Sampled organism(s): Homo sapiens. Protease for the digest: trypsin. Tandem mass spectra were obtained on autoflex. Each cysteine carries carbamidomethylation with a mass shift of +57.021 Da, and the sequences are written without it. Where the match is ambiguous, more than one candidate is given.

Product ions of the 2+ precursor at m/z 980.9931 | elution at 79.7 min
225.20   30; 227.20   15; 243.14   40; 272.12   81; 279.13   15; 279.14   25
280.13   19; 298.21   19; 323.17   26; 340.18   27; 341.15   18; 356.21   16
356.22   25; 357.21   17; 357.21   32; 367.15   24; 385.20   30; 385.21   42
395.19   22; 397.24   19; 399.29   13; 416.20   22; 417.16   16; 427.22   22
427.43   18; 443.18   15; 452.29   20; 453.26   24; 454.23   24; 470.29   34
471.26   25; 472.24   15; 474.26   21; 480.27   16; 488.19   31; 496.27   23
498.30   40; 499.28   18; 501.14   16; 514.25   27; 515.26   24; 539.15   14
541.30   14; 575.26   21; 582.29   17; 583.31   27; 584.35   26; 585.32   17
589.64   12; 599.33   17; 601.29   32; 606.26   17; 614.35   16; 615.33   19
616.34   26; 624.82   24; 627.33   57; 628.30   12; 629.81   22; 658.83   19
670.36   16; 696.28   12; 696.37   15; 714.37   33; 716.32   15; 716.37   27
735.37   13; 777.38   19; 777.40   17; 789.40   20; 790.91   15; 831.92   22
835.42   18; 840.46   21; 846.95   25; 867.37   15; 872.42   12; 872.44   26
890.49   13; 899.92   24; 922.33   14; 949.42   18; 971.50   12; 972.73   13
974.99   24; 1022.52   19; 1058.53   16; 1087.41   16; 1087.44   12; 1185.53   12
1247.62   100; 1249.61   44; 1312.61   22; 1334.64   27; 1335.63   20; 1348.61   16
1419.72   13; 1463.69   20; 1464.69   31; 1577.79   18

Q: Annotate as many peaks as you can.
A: y2 +PY at 279.13; y3 +H at 416.20; y4 +V at 515.26; y6 +YV at 777.40; y7 +L at 890.49; y10 +PEM at 1247.62; y11 +S at 1334.64; y12 +E at 1463.69; b3 +AEA at 272.12; b4 +L at 385.21; b5 +L at 498.30; b6 +E at 627.33; b7 +S at 714.37; y11-H2O++ at 658.83; b5-H2O at 480.27; b7-H2O at 696.37; a4 at 357.21; a5 at 470.29; internal LESP at 427.22; y12 isotope at 1464.69

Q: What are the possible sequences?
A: AEALLESPEMLYVVHPY, 0.99

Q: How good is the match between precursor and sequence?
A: The deviation from the calculated m/z of 980.9899 is +3.3 ppm.

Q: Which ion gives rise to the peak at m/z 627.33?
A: The peak at m/z 627.33 is the ion b6, which here means the first 6 residues (AEALLE), charge 1+.